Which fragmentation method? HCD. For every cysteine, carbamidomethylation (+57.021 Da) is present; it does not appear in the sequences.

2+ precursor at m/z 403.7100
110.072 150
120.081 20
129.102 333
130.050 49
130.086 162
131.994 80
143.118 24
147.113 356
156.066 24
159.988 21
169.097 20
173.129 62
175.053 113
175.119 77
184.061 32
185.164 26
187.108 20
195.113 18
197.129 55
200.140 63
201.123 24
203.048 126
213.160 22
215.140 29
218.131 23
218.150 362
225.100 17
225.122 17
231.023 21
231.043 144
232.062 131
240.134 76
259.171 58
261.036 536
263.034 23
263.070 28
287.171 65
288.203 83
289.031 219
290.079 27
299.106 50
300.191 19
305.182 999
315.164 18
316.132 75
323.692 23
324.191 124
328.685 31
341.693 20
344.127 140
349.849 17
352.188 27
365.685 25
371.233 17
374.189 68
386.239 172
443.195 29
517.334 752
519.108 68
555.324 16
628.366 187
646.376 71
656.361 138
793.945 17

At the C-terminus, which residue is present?
The residue is lysine (K).

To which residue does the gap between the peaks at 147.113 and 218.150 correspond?
Between the peaks lies a gap of 71.037, matching alanine (A), for which the residue mass is 71.037.

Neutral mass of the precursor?
805.405 Da. Working: subtract the proton mass 1.00728 from the m/z, then multiply by 2.

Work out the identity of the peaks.
y1-H2O 129.102 | y1-NH3 130.086 | y1 147.113 | internal-VS-H2O 169.097 | internal-IV-CO 185.164 | internal-VS 187.108 | y2-H2O 200.140 | y2-NH3 201.123 | internal-IV 213.160 | y2 218.150 | y5^2 259.171 | y3-H2O 287.171 | b2 290.079 | internal-IVS 300.191 | y3 305.182 | y6^2 323.692 | y4-H2O 386.239 | y5 517.334 | y6-H2O 628.366 | y6 646.376

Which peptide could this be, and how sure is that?
#1 CEIVSAK	good

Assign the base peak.
m/z 305.182 corresponds to y3, i.e. the last 3 residues (SAK), charge 1+.